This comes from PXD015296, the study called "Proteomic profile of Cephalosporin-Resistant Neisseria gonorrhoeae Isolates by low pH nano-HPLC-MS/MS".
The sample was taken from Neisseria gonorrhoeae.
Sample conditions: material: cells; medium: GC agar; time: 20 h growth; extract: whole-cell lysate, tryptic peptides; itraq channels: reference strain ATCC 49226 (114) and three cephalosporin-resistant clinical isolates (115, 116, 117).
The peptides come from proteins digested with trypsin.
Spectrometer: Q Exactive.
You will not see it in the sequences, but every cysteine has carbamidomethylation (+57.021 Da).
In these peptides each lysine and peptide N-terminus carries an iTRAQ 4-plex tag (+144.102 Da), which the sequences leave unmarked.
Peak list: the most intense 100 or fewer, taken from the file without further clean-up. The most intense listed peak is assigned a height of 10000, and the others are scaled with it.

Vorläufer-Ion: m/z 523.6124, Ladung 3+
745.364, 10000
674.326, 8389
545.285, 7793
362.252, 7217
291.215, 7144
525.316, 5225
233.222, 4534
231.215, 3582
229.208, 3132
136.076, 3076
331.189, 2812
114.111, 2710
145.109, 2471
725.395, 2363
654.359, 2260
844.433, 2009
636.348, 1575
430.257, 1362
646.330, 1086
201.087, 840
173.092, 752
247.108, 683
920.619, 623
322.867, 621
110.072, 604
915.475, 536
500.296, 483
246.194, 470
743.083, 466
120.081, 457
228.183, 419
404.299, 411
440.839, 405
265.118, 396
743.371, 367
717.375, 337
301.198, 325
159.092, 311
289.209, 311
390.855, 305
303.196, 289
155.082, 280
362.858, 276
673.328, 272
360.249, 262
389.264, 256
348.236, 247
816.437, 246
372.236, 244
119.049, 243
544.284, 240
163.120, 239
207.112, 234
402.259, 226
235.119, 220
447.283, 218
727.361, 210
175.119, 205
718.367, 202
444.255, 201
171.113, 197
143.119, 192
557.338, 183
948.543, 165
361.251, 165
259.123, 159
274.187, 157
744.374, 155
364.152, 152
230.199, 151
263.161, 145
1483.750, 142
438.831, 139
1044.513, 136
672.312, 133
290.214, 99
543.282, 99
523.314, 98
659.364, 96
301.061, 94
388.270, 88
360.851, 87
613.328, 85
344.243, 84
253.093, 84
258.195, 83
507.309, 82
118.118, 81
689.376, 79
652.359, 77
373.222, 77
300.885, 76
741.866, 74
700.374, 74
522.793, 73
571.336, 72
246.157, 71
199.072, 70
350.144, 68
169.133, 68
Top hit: WVDEAVAEYAK (confidence 99%)
Theoretical neutral mass: 1567.8126 Da
Precursor mass error: +1.8 ppm
Explained intensity: 73%
Backbone bonds with an ion: 10 of 10
Protein: Ribosomal RNA large subunit methyltransferase H (rlmH, Q5F554)
Protein positions: 15-25
Taxon: Neisseria gonorrhoeae
Measured neutral mass: 1567.815 Da
Identified fragments:
114.111	reporter ion
136.076	immonium Y
143.119	int AV-CO
145.109	tag ion
159.092	immonium W
171.113	int AV
173.092	int EA-CO
201.087	int EA
263.161	y(3)++
274.187	y(1)-NH3
291.215	y(1)
303.196	a(1)
331.189	b(1)
344.243	y(2)-H2O
362.252	y(2)
364.152	int AEY
402.259	a(2)
430.257	b(2)
507.309	y(3)-H2O
525.316	y(3)
545.285	b(3)
636.348	y(4)-H2O
646.330	a(4)
654.359	y(4)
674.326	b(4)
725.395	y(5)
745.364	b(5)
816.437	a(6)
844.433	b(6)
915.475	b(7)
1044.513	b(8)